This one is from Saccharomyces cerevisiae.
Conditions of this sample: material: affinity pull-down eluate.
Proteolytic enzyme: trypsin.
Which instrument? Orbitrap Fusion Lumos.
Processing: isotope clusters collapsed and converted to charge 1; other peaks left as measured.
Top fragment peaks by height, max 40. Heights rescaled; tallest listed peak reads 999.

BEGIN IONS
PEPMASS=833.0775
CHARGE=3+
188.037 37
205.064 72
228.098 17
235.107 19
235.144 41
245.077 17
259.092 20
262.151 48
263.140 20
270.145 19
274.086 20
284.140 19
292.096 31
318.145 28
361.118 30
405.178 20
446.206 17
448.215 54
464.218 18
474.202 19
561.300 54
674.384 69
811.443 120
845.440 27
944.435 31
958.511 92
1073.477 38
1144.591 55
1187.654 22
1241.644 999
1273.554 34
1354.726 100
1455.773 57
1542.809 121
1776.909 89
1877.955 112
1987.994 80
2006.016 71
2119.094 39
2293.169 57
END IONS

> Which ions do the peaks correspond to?
205.06 -> b_2; 228.10 -> b_3-CH4SO; 235.11 -> internal SF; 262.15 -> y_2; 274.09 -> b_3-H2O; 284.14 -> internal PW; 292.10 -> b_3; 361.12 -> b_4-H2O; 448.22 -> y_4; 464.22 -> internal QTSF; 474.20 -> b_5-H2O; 561.30 -> y_5; 674.38 -> y_6; 811.44 -> y_7; 845.44 -> y_14^2; 958.51 -> y_8; 1144.59 -> y_9; 1241.64 -> y_10; 1354.73 -> y_11; 1455.77 -> y_12; 1542.81 -> y_13; 1776.91 -> y_15; 1877.96 -> y_16; 1987.99 -> y_17-H2O; 2006.02 -> y_17; 2119.09 -> y_18; 2293.17 -> y_20

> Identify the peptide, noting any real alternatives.
GM[Oxidation]SSLQTSFSTLPWFHLLGESR
Match probability: 0.99
Other candidates: n/a

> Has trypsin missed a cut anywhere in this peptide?
There are none.

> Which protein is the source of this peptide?
Ubiquitin carboxyl-terminal hydrolase 2 (UBP2, Q01476), residues 406 to 427.

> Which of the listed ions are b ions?
b2 and b3.

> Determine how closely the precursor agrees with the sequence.
Expected m/z 833.0775; deviation 0.0 ppm.